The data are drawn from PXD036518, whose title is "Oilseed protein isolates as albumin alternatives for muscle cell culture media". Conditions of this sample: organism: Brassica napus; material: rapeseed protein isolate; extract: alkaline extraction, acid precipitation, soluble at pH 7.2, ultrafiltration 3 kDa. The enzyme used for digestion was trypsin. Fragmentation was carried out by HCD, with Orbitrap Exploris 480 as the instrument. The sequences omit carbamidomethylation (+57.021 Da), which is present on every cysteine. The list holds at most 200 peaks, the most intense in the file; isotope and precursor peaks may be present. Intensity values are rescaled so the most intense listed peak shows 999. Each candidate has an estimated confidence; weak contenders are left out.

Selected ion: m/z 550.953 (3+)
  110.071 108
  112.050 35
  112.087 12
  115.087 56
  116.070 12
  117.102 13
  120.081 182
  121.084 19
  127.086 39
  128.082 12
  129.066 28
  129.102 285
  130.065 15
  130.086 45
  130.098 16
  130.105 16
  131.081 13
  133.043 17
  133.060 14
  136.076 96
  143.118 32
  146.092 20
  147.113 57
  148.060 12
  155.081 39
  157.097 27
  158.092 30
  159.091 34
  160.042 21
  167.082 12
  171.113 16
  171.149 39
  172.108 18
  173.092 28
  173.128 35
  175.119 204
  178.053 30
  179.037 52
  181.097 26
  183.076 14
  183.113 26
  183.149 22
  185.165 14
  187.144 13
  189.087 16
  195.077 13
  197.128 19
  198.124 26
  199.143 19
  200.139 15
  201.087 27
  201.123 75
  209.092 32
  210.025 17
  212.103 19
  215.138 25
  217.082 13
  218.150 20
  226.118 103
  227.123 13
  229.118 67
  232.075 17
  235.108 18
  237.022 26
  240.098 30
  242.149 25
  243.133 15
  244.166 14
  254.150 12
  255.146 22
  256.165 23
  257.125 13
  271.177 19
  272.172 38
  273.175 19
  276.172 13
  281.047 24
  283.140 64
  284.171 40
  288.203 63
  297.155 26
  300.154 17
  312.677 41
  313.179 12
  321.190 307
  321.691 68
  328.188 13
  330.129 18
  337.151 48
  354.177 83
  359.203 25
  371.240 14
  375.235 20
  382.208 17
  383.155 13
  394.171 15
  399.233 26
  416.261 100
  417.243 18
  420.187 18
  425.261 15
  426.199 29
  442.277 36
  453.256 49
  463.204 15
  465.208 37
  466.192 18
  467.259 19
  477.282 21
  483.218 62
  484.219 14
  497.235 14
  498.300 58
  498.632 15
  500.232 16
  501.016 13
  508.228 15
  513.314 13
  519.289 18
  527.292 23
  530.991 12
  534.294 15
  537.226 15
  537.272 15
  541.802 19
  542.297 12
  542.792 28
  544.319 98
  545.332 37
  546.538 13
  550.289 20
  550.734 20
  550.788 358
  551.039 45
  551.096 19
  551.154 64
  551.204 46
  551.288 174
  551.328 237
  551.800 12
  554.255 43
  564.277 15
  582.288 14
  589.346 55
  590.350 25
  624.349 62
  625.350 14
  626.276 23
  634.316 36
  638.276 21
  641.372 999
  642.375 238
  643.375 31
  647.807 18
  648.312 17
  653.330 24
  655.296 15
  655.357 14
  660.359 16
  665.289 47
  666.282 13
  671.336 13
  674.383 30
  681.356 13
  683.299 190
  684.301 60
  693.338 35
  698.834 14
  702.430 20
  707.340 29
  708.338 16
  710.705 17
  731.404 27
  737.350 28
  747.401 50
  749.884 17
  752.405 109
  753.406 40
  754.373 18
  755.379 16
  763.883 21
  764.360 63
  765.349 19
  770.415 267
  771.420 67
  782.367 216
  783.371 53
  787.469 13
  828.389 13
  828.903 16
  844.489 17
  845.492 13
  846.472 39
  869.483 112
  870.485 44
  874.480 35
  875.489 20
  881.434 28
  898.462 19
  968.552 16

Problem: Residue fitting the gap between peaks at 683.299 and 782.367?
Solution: Peak-to-peak difference 99.068; matches valine (V), residue mass 99.068.

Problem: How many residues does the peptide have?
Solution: Residues: 15.

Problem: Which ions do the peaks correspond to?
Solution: Imm-R-NH3 112.087, a2 127.086, b2 155.081, y1-NH3 158.092, int(VV-CO) 171.149, int(AE-CO) 173.092, y1 175.119, int(AE-H2O) 183.076, int(PQ-CO) 198.124, int(VV) 199.143, int(AE) 201.087, int(EV-CO) 201.123, int(PQ) 226.118, int(PQ)+i 227.123, int(EV) 229.118, int(QI) 242.149, a3 255.146, int(QQ) 257.125, y2-NH3 271.177, b3 283.140, y2 288.203, int(PQA) 297.155, int(AEV) 300.154, y5-NH3^2 312.677, y5-NH3^2+i 313.179, y5^2 321.190, y5^2+i 321.691, int(EVV) 328.188, int(EAE) 330.129, b4-NH3 337.151, b4 354.177, y3-NH3 399.233, y3 416.261, int(PQAE) 426.199, b5-H2O 465.208, b5-NH3 466.192, int(PQQI) 467.259, b5 483.218, b5+i 484.219, int(PQAEA) 497.235, y4-NH3 527.292, b6-NH3 537.226, y4 544.319, b6 554.255, y5-NH3 624.349, y5-NH3+i 625.350, int(PQAEAE) 626.276, y5 641.372, y5+i 642.375, y5+2i 643.375, b7-H2O 665.289, b7 683.299, b7+i 684.301, y6-H2O 752.405, y6-H2O+i 753.406, a8 754.373, a8+i 755.379, b8-H2O 764.360, y6 770.415, y6+i 771.420, b8 782.367, b8+i 783.371, y7 869.483, y7+i 870.485, b9 881.434, y8 968.552

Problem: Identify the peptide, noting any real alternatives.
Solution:
#1 GPQAEAEVVEPQQIR (very high)
Probably co-isolated: GVVVIDGSTVR (2+), giving b2 157.097, b3 256.165, y3 375.235, y5 519.289, y6 634.316, y7 747.401, y8 846.472